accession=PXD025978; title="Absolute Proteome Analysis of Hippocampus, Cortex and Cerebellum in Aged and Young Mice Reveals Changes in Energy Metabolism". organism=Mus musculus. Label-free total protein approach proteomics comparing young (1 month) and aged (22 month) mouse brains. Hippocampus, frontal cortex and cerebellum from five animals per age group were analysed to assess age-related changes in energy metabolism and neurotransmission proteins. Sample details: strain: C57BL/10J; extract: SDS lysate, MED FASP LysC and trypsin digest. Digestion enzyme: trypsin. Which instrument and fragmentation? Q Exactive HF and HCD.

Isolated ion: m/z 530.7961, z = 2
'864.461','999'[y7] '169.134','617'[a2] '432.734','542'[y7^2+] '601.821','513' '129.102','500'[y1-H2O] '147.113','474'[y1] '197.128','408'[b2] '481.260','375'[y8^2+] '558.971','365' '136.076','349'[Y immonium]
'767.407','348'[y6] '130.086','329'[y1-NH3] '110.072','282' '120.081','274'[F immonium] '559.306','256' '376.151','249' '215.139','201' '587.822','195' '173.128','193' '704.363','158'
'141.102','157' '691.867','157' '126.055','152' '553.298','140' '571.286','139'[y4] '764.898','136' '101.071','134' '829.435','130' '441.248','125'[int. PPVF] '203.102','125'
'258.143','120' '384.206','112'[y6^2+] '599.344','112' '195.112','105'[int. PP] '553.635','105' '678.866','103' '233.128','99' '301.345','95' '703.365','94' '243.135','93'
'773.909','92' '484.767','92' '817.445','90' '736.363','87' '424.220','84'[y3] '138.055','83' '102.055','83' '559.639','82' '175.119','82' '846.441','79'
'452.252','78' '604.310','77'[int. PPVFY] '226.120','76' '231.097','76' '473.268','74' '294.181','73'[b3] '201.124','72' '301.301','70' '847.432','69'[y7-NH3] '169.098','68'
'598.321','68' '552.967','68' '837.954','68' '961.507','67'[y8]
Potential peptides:
* VPPPVFYNK - 99%
Modified residues: none
Elemental formula: C53H77N11O12
Monoisotopic mass: 1059.5753 Da
Precursor mass error: +2.2 ppm
Explained intensity: 51%
Backbone bonds with an ion: 6 of 8
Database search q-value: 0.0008
Protein match: Drebrin (Dbn1, Q9QXS6)
Residues: 673-681
Species: Mus musculus
Residues whose order the peaks leave open: P4-V5, Y7-N8